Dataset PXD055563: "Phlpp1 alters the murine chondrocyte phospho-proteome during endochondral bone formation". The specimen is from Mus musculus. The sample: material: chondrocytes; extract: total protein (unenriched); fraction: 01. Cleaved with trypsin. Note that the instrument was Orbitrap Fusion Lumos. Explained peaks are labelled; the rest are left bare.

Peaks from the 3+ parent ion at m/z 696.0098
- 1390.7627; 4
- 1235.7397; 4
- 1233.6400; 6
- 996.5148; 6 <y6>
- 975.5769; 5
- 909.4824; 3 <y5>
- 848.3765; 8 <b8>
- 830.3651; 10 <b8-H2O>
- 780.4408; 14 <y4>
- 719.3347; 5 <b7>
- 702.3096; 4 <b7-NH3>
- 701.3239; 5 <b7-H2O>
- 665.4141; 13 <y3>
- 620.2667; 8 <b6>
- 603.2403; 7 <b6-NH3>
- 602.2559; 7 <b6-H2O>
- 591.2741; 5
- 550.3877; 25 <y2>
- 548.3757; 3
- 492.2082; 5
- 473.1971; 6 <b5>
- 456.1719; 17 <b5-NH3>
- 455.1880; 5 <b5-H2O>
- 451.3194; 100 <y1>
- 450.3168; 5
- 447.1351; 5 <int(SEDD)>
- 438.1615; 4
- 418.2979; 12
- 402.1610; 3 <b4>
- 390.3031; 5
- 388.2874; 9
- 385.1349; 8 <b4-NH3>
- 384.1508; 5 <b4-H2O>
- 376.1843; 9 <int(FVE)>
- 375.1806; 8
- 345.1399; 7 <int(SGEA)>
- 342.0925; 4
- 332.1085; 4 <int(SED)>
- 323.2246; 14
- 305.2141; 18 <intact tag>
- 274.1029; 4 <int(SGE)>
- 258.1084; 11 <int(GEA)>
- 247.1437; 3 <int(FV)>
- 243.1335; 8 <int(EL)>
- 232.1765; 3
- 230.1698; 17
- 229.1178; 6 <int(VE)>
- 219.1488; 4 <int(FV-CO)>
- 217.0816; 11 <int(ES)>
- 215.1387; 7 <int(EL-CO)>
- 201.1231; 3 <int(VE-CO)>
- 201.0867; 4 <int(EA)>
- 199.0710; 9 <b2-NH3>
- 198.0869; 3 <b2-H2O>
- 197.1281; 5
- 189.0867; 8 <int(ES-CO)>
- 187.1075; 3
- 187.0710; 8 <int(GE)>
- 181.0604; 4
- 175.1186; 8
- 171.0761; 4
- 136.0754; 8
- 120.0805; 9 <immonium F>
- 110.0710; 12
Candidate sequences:
- QSGEAFVELESEDDVK(tmtpro) (confident)
Calculated monoisotopic mass: 2085.0074 Da
Share of listed intensity explained: 72%
Bond coverage: 11 of 15
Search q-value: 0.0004
Protein match: Heterogeneous nuclear ribonucleoprotein F (Hnrnpf, Q9Z2X1)
Location: 53-68
Protein's organism: Mus musculus
Precursor neutral mass: 2085.008 Da
Residues whose order the peaks leave open: Q1-E4, L9-E10